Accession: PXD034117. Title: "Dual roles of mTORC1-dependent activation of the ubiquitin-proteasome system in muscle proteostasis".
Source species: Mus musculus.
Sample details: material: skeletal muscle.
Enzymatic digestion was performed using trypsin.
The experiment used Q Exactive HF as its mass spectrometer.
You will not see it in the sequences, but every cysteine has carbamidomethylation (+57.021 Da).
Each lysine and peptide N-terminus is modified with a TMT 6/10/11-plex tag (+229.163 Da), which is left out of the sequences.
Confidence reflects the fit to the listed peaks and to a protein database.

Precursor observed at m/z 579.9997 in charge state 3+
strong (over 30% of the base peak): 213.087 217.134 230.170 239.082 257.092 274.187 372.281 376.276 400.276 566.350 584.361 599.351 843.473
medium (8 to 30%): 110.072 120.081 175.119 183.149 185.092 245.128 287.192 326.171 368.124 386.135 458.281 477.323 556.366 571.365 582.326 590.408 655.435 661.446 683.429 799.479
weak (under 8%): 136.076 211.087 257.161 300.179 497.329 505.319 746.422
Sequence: GLPSVPDPFPLDVR (99%)
Calculated mass: 1736.9664 Da
Mass error: +6.2 ppm
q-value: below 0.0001
Species: Mus musculus
Neutral mass: 1736.977 Da
Order taken from the database: P6-D7, P10-D12
Fragment assignments: 175.12 y1, 274.19 y2, 599.35 y5, 300.18 y5++, 746.42 y6, 843.47 y7, 287.19 b1, 400.28 b2, 497.33 b3, 584.36 b4, 683.43 b5, 257.16 y2-NH3, 582.33 y5-NH3, 566.35 b4-H2O, 372.28 a2, 556.37 a4, 655.44 a5, 185.09 int. PS, 213.09 int. PD, 217.13 int. PF-CO, 245.13 int. PF, 326.17 int. PLD, 120.08 immonium F, 230.17 intact tag